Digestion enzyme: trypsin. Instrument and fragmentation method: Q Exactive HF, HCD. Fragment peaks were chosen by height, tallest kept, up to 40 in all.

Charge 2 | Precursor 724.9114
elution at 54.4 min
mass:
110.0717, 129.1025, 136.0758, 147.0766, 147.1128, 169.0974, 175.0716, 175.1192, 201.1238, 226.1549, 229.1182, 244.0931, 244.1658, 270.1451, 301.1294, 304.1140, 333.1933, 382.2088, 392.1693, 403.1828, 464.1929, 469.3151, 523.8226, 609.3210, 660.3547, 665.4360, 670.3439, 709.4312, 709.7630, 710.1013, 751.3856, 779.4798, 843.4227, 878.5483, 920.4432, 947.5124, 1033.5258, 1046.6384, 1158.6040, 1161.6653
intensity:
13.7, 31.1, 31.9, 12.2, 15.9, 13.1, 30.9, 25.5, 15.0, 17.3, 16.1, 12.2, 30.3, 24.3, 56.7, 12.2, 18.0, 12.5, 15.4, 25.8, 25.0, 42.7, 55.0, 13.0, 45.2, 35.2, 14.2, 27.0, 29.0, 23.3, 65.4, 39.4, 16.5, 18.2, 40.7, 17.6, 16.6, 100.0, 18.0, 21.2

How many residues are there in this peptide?
14 residues long.

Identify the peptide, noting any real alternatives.
SSLDPAVNPVPKPK, probability 99%

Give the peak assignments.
{"y1": 147.1128, "y2": 244.1658, "y4": 469.3151, "y6": 665.4360, "y7": 779.4798, "y8": 878.5483, "y10": 1046.6384, "y10++": 523.8226, "y11": 1161.6653, "b2": 175.0716, "b4": 403.1828, "b7": 670.3439, "y1-H2O": 129.1025, "y2-H2O": 226.1549, "b3-H2O": 270.1451, "a2": 147.0766, "int(PA)": 169.0974, "int(SL)": 201.1238, "int(LD)": 229.1182, "int(PAVN)": 382.2088}